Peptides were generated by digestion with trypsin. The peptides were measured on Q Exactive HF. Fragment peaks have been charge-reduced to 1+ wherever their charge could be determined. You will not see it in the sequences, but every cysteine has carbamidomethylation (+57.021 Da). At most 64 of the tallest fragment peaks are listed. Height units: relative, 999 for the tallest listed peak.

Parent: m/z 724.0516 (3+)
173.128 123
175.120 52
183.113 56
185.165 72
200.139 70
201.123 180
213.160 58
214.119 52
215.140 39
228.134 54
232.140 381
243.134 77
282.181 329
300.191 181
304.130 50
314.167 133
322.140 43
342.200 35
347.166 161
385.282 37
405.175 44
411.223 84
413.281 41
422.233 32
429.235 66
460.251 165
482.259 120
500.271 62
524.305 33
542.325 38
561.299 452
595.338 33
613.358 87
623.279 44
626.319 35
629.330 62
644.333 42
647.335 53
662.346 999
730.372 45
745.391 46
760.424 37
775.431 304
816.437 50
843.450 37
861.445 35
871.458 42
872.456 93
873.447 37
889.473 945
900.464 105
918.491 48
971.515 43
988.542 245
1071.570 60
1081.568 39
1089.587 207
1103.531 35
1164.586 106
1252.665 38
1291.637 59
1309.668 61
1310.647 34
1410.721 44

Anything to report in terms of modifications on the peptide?
No, none.

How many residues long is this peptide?
20 amino acid residues.

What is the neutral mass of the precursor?
In daltons, 2169.133, from (m/z − 1.00728) × 3.

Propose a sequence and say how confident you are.
1. ISVLEAFTGYTVNLTTLDGR (prob. 99%)

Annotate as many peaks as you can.
173.128 -> a2; 175.120 -> y1; 183.113 -> b2-H2O; 185.165 -> int. VL-CO; 200.139 -> int. NL-CO; 201.123 -> b2; 213.160 -> int. VL; 214.119 -> int. VN; 215.140 -> int. LT; 228.134 -> int. NL; 232.140 -> y2; 243.134 -> int. LE; 282.181 -> b3-H2O; 300.191 -> b3; 304.130 -> int. TGY-H2O; 322.140 -> int. TGY; 342.200 -> int. VLE; 347.166 -> y3; 429.235 -> int. SVLE; 460.251 -> y4; 524.305 -> b5-H2O; 561.299 -> y5; 613.358 -> b6; 644.333 -> y6-H2O; 662.346 -> y6; 760.424 -> b7; 775.431 -> y7; 871.458 -> y8-H2O; 889.473 -> y8; 918.491 -> b9; 971.515 -> y9-NH3; 988.542 -> y9; 1071.570 -> y10-H2O; 1089.587 -> y10; 1164.586 -> b11-H2O; 1309.668 -> y12; 1410.721 -> y13

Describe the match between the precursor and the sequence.
The mass error is +0.6 ppm, as the calculated m/z is 724.0512.